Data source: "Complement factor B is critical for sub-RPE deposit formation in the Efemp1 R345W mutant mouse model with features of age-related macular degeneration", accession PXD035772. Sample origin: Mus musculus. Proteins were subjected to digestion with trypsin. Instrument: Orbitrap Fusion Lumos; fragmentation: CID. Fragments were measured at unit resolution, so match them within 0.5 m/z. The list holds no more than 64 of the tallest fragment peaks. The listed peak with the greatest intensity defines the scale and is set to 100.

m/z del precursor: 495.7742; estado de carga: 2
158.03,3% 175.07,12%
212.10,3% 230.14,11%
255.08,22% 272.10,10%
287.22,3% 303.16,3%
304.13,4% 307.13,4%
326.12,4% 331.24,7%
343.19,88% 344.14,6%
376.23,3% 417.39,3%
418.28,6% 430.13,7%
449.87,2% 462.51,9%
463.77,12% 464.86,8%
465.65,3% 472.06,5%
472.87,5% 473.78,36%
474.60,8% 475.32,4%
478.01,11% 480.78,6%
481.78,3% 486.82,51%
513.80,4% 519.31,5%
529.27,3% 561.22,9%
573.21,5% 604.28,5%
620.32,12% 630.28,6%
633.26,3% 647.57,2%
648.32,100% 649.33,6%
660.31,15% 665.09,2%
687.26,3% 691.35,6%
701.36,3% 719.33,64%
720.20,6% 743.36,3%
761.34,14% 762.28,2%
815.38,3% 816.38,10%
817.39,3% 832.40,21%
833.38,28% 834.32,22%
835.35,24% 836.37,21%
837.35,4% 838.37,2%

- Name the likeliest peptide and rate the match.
  [+229.1629]-TSTEAPR
Confidence in the match: almost certain
Also possible: n/a

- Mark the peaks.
  - y1, 175.07
- y2, 272.10
- y3, 343.19
- y5, 573.21
- y6, 660.31
- b1, 331.24
- b2, 418.28
- b3, 519.31
- b4, 648.32
- b5, 719.33
- b6, 816.38
- y1-NH3, 158.03
- y2-NH3, 255.08
- y3-NH3, 326.12
- b4-H2O, 630.28
- b5-H2O, 701.36
- a1, 303.16
- a4, 620.32
- a5, 691.35
- precursor-H2O 2+, 486.82
- b4 isotope, 649.33
- b5 isotope, 720.20
- b6 isotope, 817.39

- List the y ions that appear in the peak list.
  y1, y2, y3, y5 and y6.

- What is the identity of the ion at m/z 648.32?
  The peak at m/z 648.32 is the ion b4, which here means the first 4 residues (TSTE), charge 1+.

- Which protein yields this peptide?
  TBC1 domain family member 5 (Tbc1d5, Q80XQ2), residues 499 to 505 (shared; other genes: 1).